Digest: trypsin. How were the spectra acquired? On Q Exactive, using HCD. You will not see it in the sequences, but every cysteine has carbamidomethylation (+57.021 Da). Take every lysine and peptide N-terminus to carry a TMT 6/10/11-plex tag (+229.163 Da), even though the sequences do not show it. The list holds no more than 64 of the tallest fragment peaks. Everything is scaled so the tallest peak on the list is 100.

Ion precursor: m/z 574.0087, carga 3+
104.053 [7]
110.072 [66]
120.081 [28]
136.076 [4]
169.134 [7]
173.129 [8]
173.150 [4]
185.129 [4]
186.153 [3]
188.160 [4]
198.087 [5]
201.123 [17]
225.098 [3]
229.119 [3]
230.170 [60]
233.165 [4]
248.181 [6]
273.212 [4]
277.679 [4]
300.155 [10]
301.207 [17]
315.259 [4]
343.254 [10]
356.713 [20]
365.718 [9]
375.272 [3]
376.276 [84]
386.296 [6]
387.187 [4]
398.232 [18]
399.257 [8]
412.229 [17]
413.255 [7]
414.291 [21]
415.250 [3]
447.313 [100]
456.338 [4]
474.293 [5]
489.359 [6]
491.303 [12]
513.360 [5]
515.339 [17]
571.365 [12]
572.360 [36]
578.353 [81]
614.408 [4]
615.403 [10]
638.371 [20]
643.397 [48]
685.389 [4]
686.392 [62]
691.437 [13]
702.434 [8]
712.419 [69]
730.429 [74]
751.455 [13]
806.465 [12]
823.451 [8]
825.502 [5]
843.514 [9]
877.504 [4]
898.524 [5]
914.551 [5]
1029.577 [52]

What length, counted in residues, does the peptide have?
Peptide length = 13 residues.

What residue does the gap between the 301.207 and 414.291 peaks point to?
gap=113.084; residue=leucine or isoleucine (L/I); residue mass=113.084

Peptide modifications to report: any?
None.

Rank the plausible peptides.
* AITGASLADIMAK (confident)

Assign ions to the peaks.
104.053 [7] M immonium
110.072 [66] ?
120.081 [28] ?
136.076 [4] ?
169.134 [7] ?
173.129 [8] int. SL-CO
173.150 [4] ?
185.129 [4] int. LA
186.153 [3] ?
188.160 [4] ?
198.087 [5] ?
201.123 [17] int. SL
225.098 [3] ?
229.119 [3] int. DI
230.170 [60] tag ion
233.165 [4] ?
248.181 [6] ?
273.212 [4] a1
277.679 [4] ?
300.155 [10] int. LAD
301.207 [17] b1
315.259 [4] ?
343.254 [10] ?
356.713 [20] ?
365.718 [9] ?
375.272 [3] ?
376.276 [84] y1
386.296 [6] a2
387.187 [4] int. SLAD
398.232 [18] ?
399.257 [8] ?
412.229 [17] ?
413.255 [7] ?
414.291 [21] b2
415.250 [3] ?
447.313 [100] y2
456.338 [4] ?
474.293 [5] ?
489.359 [6] ?
491.303 [12] ?
513.360 [5] ?
515.339 [17] b3
571.365 [12] ?
572.360 [36] b4
578.353 [81] y3
614.408 [4] ?
615.403 [10] a5
638.371 [20] ?
643.397 [48] b5
685.389 [4] ?
686.392 [62] ?
691.437 [13] y4
702.434 [8] a6
712.419 [69] b6-H2O
730.429 [74] b6
751.455 [13] ?
806.465 [12] y5
823.451 [8] ?
825.502 [5] b7-H2O
843.514 [9] b7
877.504 [4] y6
898.524 [5] ?
914.551 [5] b8
1029.577 [52] b9

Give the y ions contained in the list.
y1, y2, y3, y4, y5 and y6.

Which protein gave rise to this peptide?
Large ribosomal subunit protein eL24 (Rpl24, Q8BP67), residues 81 to 93.